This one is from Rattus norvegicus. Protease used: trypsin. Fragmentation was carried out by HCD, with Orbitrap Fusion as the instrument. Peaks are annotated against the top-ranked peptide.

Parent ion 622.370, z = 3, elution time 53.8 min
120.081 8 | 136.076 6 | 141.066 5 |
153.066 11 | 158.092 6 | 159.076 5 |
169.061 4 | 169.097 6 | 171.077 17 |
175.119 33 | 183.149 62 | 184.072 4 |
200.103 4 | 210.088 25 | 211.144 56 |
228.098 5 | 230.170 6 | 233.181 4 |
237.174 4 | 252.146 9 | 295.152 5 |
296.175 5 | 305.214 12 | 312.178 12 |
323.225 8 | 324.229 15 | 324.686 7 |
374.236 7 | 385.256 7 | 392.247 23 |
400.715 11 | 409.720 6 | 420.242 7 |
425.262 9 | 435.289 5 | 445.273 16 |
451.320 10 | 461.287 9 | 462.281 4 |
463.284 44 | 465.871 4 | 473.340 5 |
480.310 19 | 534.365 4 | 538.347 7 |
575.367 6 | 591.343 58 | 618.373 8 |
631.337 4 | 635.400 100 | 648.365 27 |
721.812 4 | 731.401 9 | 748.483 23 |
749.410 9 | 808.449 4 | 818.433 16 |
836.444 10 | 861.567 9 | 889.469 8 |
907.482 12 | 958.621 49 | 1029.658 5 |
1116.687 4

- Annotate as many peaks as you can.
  {"y1": 175.119, "y2": 312.178, "y3": 425.262, "y4": 538.347, "y5": 635.400, "y6": 748.483, "y7": 861.567, "y8": 958.621, "y9": 1029.658, "y10": 1116.687, "b1": 392.247, "b2": 463.284, "b3": 591.343, "b4": 648.365, "b5": 749.410, "b6": 836.444, "b7": 907.482, "y1-NH3": 158.092, "y2-NH3": 295.152, "y5-NH3": 618.373, "b2-H2O": 445.273, "b4-NH3": 631.337, "b5-H2O": 731.401, "b6-H2O": 818.433, "b7-H2O": 889.469, "a2": 435.289, "a6": 808.449, "GT-H2O internal": 141.066, "GT internal": 159.076, "AP internal": 169.097, "PL-CO internal": 183.149, "AQ internal": 200.103, "PL internal": 211.144, "PLL internal": 324.229, "PLLH internal": 461.287, "PLLPL internal": 534.365, "cleaved tag": 305.214}

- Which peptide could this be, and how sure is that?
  {"[+304.2071]-SAQGTSAPLLPLLHR": 0.99}

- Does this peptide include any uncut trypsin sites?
  None were missed.

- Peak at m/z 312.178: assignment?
  The ion observed at m/z 312.178 is y2. It represents the last 2 residues (HR), charge 1+.

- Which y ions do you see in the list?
  y1, y2, y3, y4, y5, y6, y7, y8, y9 and y10.